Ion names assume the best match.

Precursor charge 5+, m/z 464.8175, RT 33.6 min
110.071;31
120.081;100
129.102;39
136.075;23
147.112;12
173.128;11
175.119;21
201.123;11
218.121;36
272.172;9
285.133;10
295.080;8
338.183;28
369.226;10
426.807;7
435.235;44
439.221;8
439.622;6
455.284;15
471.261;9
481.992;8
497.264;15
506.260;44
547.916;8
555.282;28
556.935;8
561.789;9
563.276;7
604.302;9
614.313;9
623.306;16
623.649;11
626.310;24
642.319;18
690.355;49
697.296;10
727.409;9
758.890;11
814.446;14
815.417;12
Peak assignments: 120.081 = imm. F | 690.355 = y6 | 435.235 = y3 | 506.260 = y12 3+ | 218.121 = y3 2+ | 110.071 = imm. H | 338.183 = y2 | 555.282 = y13 3+ | 626.310 = y10 2+ | 136.075 = imm. Y | 175.119 = y1 | 642.319 = y16 3+ | 623.306 = y15 3+ | 497.264 = y8 2+ | 758.890 = y12 2+ | 285.133 = int. FH | 561.789 = y9 2+ | 604.302 = y14 3+ | 295.080 = b2
First choice: M[Oxidation]M[Oxidation]TGGFFHKEEFRPSAPYR
Reliability: 99%
Molecular formula: C104H150N28O29S2
Error: -2.3 ppm
Share of listed intensity explained: 69%
Bond coverage: 13 of 18
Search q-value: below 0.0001
Source protein: 4-aminobutyrate aminotransferase, mitochondrial (Abat, P61922)
Position in protein: 359-377
Protein's organism: Mus musculus
Observed mass: 2319.051 Da

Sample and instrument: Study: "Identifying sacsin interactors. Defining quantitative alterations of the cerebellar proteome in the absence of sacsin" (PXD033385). Organisms in this study: Homo sapiens and Mus musculus. Sample details: strain: C57BL/6; material: cerebellum; genotype: Sacs knockout; extract: whole tissue lysate (8 M urea); method: Orbitrap Exploris 480. The proteins were cleaved with trypsin. Fragmentation technique: HCD.